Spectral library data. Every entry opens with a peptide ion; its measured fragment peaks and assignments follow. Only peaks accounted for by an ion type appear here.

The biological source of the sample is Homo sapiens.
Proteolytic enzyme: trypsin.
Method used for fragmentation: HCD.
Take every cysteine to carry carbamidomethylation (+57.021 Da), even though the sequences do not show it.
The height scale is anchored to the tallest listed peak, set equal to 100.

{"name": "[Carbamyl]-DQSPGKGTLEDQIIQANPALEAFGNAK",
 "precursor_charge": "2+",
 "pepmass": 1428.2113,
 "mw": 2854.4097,
 "ions": {"129.101": [18, "y1-H2O"],"147.112": [7, "y1"],"169.096": [6, "internal PA"],"186.122": [7, "internal GK"],"218.148": [13, "y2"],"282.178": [7, "internal PAL"],"283.174": [93, "internal PGK"],"287.096": [17, "b2"],"314.143": [8, "internal QAN"],"315.165": [8, "y3-NH3"],"332.189": [14, "y3"],"354.173": [10, "internal ANPA"],"356.117": [11, "b3-H2O"],"370.203": [10, "internal SPGK"],"372.186": [7, "y4-NH3"],"374.128": [11, "b3"],"389.211": [56, "y4"],"390.175": [6, "internal AFGN"],"411.220": [19, "internal PALE"],"441.243": [8, "internal PGKGT"],"482.256": [13, "internal PALEA"],"536.278": [50, "y5"],"554.325": [20, "internal PGKGTL"],"607.314": [66, "y6"],"718.347": [10, "y7-H2O"],"736.356": [45, "y7"],"849.440": [21, "y8"],"920.482": [7, "y9"],"999.526": [6, "y10-H2O"],"1017.527": [100, "y10"],"1131.569": [33, "y11"],"1171.522": [7, "b11"],"1202.608": [27, "y12"],"1241.635": [10, "y24^2+"],"1242.139": [27, "y24^2+ iso1"],"1313.639": [16, "y13-NH3"],"1330.659": [22, "y13"],"1443.746": [26, "y14"],"1684.886": [12, "y16"]}}
Reliability: 99%

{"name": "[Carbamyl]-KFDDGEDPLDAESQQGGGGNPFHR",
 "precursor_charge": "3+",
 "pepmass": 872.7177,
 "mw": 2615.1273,
 "ions": {"101.071": [17, "imm Q"],"102.055": [9, "imm E"],"110.072": [13, "imm H"],"120.081": [29, "imm F"],"175.119": [49, "y1"],"187.072": [9, "internal GE"],"201.087": [11, "internal AE"],"216.098": [17, "internal SQ"],"312.178": [18, "y2"],"326.171": [19, "internal DPL"],"417.177": [8, "b3-NH3"],"434.204": [8, "b3"],"505.234": [13, "y10-NH3^2+"],"532.205": [10, "b4-NH3"],"549.228": [10, "b4"],"556.299": [41, "y4"],"569.262": [12, "y11-NH3^2+"],"621.292": [14, "y12^2+"],"718.268": [8, "b6-NH3"],"721.333": [14, "y14^2+"],"727.360": [12, "y6"],"784.382": [13, "y7"],"833.294": [30, "b7-NH3"],"841.407": [33, "y8"],"850.318": [27, "b7"],"867.043": [33, "prec-NH3^3+"],"875.399": [12, "y17-NH3^2+"],"883.915": [45, "y17^2+"],"898.427": [100, "y9"],"941.431": [10, "y18^2+"],"1009.463": [14, "y10-NH3"],"1026.484": [38, "y10"],"1034.458": [15, "y20^2+"],"1158.459": [14, "b10-NH3"],"1175.478": [9, "b10"],"1223.029": [8, "y23^2+"],"1241.574": [16, "y12"]}}
Reliability: 99%